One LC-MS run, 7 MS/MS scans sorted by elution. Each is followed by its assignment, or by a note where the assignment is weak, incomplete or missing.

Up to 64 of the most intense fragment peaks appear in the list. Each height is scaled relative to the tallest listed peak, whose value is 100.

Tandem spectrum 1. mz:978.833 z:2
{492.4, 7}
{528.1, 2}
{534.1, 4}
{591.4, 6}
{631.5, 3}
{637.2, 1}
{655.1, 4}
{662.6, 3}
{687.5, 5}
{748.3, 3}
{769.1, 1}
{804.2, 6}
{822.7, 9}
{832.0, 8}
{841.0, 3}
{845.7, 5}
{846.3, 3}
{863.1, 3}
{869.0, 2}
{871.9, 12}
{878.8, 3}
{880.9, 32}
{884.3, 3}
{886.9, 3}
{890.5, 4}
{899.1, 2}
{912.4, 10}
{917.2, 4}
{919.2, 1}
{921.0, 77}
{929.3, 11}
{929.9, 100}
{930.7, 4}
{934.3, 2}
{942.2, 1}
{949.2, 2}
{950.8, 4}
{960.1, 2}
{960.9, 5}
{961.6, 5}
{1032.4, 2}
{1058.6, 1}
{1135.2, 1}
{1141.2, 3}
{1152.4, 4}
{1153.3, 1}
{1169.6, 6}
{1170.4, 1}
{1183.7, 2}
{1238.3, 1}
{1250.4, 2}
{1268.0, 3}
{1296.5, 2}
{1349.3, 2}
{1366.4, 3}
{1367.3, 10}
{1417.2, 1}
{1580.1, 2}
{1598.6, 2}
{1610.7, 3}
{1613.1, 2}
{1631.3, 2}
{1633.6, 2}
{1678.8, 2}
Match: SKEFVS(ph)S(ph)DES(ph)SSGENK
Estimated confidence: 50%
Alternative assignments: SKEFVS(ph)S(ph)DESS(ph)SGENK, 35%; SKEFVS(ph)S(ph)DESSS(ph)GENK, 10%
Same sequence; the site is what is uncertain.
From protein: FACT complex subunit SSRP1 (Ssrp1, Q08943)
Observed mass: 1955.651 Da
Fragment annotation (best match): y8 917.2; y11 1366.4; b4 492.4; b5 591.4; b9 1169.6; y9-H3PO4 934.3; y11-NH3 1349.3; y12-H3PO4 1367.3; y14-H3PO4++ 822.7; b9-NH3 1152.4; b10-H3PO4 1238.3; b14-H3PO4 1598.6; precursor-H3PO4++ 929.9; b9-NH3 isotope 1153.3

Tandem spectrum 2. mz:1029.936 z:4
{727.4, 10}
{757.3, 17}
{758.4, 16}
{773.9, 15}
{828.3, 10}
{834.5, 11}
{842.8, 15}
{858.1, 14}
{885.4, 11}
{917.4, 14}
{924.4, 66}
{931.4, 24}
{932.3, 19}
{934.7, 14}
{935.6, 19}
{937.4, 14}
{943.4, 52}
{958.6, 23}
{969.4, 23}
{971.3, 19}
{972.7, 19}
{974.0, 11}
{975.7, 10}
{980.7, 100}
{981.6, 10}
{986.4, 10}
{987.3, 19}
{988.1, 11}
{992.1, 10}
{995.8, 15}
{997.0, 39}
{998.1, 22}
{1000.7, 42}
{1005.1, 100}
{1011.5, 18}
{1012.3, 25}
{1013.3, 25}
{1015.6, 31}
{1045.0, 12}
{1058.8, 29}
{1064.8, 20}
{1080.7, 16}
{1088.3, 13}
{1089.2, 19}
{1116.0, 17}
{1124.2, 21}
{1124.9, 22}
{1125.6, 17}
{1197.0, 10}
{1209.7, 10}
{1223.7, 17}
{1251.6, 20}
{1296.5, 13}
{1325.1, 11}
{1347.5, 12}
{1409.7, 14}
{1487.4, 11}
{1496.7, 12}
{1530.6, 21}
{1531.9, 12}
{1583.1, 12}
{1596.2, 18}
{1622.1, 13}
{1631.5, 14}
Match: AETVSQSQKS(ph)PVSNYSEC(cam)DAPGNSNSSVSIS(ph)PPAESEK picked at isotope +2
Estimated confidence: 30%
Alternative assignments: AETVS(ph)QSQKSPVSNYSEC(cam)DAPGNSNSSVSIS(ph)PPAESEK picked at isotope +2, 15%; AETVSQS(ph)QKSPVSNYSEC(cam)DAPGNSNSSVSIS(ph)PPAESEK picked at isotope +2, 10%; AET(ph)VSQSQKSPVSNYSEC(cam)DAPGNSNSSVSIS(ph)PPAESEK picked at isotope +2, 5%
Same sequence; the site is what is uncertain.
Observed mass: 4115.715 Da (M+2 peak)
Fragment annotation (best match): y7 757.3; y8 924.4; y19++ 969.4; y24++ 1296.5; b13 1409.7; b30++ 1596.2; b20++ or b21-H3PO4++ 1124.9; y11-H3PO4 or b11-H3PO4 1125.6; y11 or b11 1223.7; precursor-H3PO4++++ 1005.1

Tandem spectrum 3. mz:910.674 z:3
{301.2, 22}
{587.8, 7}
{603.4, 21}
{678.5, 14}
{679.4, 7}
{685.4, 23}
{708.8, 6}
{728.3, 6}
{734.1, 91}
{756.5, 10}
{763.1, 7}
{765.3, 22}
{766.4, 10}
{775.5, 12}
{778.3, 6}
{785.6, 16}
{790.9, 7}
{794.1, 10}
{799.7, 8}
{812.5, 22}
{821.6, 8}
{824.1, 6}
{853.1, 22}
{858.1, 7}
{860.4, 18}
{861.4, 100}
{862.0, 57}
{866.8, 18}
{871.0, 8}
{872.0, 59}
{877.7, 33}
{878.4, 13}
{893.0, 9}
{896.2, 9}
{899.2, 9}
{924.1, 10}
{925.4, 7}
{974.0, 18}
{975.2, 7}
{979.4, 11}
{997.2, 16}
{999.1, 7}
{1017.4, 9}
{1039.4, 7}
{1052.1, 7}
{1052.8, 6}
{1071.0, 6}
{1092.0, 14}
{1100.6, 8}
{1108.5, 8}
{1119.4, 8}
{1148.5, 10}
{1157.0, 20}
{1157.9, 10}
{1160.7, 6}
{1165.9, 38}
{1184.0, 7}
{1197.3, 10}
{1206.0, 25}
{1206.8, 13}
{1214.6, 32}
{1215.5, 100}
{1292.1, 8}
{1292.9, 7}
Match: LDSS(ph)EMDHSENEDYTMSS(ph)PLPGK picked at isotope +1
Estimated confidence: 25%
Alternative assignments: LDS(ph)SEMDHSENEDYTMSS(ph)PLPGK picked at isotope +1, 25%; LDSS(ph)EMDHSENEDYTMS(ph)SPLPGK picked at isotope +1, 10%; LDS(ph)SEMDHSENEDYTMS(ph)SPLPGK picked at isotope +1, 10%
Same sequence; the site is what is uncertain.
Observed mass: 2729.000 Da (M+1 peak)
Fragment annotation (best match): y3 301.2; y6 678.5; y7 765.3; y8 896.2; y10 1160.7; b13++ 785.6; b14++ 866.8; b22++ 1292.1; y8-H2O 878.4; y9-H2O 979.4; y14-H3PO4++ 775.5; b16-H2O++ 974.0; b17-H2O++ 1017.4; b20-H3PO4++ 1165.9; b20-H2O++ 1206.0; b21-H3PO4++ 1214.6; precursor-H3PO4+++ 877.7; y6 isotope 679.4; y7 isotope 766.4

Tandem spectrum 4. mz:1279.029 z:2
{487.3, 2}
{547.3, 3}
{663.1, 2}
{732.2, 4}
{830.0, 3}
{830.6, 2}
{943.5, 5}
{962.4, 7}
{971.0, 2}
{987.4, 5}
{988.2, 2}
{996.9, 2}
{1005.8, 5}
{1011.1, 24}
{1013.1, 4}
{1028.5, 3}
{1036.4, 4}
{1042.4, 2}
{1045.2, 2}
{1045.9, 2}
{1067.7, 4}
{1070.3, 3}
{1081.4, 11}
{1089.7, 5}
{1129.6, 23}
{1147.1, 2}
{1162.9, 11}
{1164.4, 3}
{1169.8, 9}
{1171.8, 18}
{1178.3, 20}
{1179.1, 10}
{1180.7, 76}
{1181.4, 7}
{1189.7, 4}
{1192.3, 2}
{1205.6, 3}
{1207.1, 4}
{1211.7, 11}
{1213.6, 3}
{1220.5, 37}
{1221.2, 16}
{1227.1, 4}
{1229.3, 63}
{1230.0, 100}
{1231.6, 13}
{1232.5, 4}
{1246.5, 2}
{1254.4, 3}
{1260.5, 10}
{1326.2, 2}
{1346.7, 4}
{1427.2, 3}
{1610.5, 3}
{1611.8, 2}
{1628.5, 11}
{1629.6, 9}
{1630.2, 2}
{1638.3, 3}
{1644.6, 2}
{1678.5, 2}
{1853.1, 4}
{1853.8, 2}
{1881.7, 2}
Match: ISPAS(ph)PAGS(ph)PNADFAAHEESLGDR picked at isotope +1
Estimated confidence: 90%
Theoretical neutral mass: 2555.0367 Da
Intensity explained: 38%
From protein: Endosome-associated-trafficking regulator 1 (Entr1, A2AIW0)
Observed mass: 2556.043 Da (M+1 peak)
Fragment annotation: y5 547.3; y11 1231.6; y12 1346.7; y15 1628.5; y19++ 1011.1; y22++ 1178.3; y11-H2O 1213.6; y15-NH3 1611.8; y21-H3PO4++ 1081.4; y22-H3PO4++ 1129.6; y22-H2O++ 1169.8; precursor-H3PO4++ 1230.0; y11 isotope 1232.5; y15 isotope 1629.6

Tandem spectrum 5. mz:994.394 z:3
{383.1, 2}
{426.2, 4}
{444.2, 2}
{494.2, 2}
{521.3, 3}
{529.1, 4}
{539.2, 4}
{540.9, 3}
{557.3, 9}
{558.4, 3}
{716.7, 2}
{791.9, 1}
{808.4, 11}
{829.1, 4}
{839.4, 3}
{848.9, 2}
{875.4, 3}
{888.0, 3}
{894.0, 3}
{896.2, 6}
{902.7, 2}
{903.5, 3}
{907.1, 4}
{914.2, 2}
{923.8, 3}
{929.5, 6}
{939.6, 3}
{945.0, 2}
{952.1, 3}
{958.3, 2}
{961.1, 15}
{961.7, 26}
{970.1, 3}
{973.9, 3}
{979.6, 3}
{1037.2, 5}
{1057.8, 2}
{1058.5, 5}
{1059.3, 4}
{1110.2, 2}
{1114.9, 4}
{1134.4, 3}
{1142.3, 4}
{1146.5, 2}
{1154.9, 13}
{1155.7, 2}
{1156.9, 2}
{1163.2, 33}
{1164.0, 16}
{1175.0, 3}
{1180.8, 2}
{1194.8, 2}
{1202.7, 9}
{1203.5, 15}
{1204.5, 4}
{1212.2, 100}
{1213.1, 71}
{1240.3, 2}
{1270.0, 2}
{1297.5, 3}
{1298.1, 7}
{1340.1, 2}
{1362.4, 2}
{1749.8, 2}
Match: unknown
Observed mass: 2980.160 Da

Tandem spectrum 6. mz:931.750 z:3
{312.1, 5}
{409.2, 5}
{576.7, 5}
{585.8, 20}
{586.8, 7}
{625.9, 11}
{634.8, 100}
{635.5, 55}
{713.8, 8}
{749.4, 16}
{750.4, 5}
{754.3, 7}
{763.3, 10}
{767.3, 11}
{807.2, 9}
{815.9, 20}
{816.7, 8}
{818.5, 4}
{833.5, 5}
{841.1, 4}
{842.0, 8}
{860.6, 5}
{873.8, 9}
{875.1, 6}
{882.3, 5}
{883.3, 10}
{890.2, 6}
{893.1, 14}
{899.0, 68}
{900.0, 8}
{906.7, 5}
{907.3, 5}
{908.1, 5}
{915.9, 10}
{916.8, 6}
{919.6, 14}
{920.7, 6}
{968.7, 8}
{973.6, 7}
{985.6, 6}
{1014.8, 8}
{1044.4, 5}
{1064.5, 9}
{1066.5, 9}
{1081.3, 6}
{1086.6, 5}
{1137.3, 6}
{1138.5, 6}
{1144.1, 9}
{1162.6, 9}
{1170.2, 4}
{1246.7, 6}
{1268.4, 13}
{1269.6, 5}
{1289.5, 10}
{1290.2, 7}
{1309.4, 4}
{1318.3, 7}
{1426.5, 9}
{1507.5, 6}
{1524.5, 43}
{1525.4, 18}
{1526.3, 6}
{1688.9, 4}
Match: SQSTLDLLHS(ph)PPPAPPSAS(ph)PQDAYR picked at isotope +1
Estimated confidence: 30%
Alternative assignments: S(ph)QSTLDLLHSPPPAPPSAS(ph)PQDAYR picked at isotope +1, 25%; SQS(ph)TLDLLHSPPPAPPSAS(ph)PQDAYR picked at isotope +1, 20%; SQST(ph)LDLLHSPPPAPPSAS(ph)PQDAYR picked at isotope +1, 10%
Same sequence; the site is what is uncertain.
Observed mass: 2792.228 Da (M+1 peak)
Fragment annotation (best match): y3 409.2; y6 749.4; y11 1268.4; y11++ 634.8; y14++ 767.3; y15++ 815.9; y23++ 1289.5; b10 1162.6; b14 1524.5; b14++ 763.3; b24++ 1309.4; y11-H3PO4 1170.2; y11-H3PO4++ 585.8; b10-H3PO4 1064.5; b14-H3PO4 1426.5; b14-NH3 1507.5; b14-H3PO4++ 713.8; b19-H3PO4++ 973.6; y15-NH3++ or y15-H2O++ 807.2; precursor-H3PO4+++ 899.0; y6 isotope 750.4; y11 isotope 1269.6; b14 isotope 1525.4

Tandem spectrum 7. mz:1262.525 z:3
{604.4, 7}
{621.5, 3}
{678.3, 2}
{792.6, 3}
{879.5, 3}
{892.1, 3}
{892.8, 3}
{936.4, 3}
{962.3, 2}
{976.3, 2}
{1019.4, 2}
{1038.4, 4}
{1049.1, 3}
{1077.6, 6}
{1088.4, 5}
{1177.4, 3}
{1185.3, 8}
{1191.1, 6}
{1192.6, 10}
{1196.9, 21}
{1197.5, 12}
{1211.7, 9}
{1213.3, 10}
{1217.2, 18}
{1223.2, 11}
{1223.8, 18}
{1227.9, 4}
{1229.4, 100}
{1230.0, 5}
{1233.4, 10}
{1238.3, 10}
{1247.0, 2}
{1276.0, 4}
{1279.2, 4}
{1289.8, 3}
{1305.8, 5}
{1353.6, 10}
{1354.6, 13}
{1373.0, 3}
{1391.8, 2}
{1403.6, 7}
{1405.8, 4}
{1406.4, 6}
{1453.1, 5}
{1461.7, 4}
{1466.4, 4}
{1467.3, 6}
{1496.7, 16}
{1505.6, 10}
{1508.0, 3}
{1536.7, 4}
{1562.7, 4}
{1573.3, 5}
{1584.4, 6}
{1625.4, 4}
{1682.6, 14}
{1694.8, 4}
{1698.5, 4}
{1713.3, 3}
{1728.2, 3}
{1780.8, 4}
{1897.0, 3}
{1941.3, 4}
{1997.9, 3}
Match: SADEC(cam)DGGSTPRPPEDSLS(ph)GDS(ph)DVDTASTISLLSGK picked at isotope +2
Estimated confidence: 35%
Alternative assignments: SADEC(cam)DGGSTPRPPEDS(ph)LS(ph)GDSDVDTASTISLLSGK picked at isotope +2, 15%; SADEC(cam)DGGSTPRPPEDS(ph)LSGDS(ph)DVDTASTISLLSGK picked at isotope +2, 10%; SADEC(cam)DGGST(ph)PRPPEDS(ph)LSGDSDVDTASTISLLSGK picked at isotope +2, 5%
Same sequence; the site is what is uncertain.
Observed mass: 3784.553 Da (M+2 peak)
Fragment annotation (best match): y6 604.4; y11 1077.6; y12 1192.6; y24++ 1276.0; y27++ 1453.1; y28++ 1496.7; b6 678.3; b12 1233.4; b23++ 1247.0; b10-H2O 962.3; b33-H3PO4++ 1698.5; b23-H2O++ or b23-NH3++ 1238.3; precursor-H3PO4+++ 1229.4

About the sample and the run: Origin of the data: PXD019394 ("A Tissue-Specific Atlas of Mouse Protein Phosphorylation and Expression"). Sampled organism(s): Mus musculus. Sample details: run type: fraction series; material: testis; extract: phosphopeptides, SCX-IMAC enrichment; fraction: 4. The digestion used trypsin. The peptide ions were fragmented by CID; the mass spectrometer was LTQ Orbitrap. The fragment scans are low resolution (about ±0.5 m/z).